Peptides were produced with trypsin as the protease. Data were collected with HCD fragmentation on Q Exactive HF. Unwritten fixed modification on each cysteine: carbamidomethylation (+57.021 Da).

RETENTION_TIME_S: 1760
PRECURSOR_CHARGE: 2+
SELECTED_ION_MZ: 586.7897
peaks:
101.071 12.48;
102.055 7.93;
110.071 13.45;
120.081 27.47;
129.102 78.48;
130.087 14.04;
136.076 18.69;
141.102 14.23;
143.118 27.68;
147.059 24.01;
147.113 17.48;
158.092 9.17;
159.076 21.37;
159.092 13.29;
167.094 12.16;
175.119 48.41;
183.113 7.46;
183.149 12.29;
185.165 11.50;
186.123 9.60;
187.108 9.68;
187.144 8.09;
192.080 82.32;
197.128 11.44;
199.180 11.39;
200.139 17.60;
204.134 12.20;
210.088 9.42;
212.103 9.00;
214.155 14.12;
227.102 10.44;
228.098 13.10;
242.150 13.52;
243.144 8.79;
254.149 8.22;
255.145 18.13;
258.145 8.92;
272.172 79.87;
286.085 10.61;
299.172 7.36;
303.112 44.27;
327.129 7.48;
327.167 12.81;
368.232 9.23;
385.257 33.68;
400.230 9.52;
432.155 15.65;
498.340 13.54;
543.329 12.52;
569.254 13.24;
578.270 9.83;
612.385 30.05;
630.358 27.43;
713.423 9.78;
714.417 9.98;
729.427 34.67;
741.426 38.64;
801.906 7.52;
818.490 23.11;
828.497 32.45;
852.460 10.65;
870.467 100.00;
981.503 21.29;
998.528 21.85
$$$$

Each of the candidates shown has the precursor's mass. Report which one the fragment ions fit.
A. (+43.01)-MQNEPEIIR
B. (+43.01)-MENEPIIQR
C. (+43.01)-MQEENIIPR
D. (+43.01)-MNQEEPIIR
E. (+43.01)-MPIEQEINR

Selected: C, (+43.01)-MQEENIIPR. Count the b and y ions that match: 4 for A, 2 for B, 10 for C, 3 for D and 2 for E.

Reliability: 0.85
Fragment annotation: 101.07 Imm-Q | 102.06 Imm-E | 147.06 a1 | 158.09 y1-17 | 175.12 y1 | 255.15 y2-17 | 272.17 y2 | 286.09 b2-17 | 303.11 b2 | 368.23 y3-17 | 385.26 y3 | 432.16 b3 | 498.34 y4 | 612.39 y5 | 741.43 y6 | 852.46 y7-18 | 870.47 y7 | 981.50 y8-17 | 998.53 y8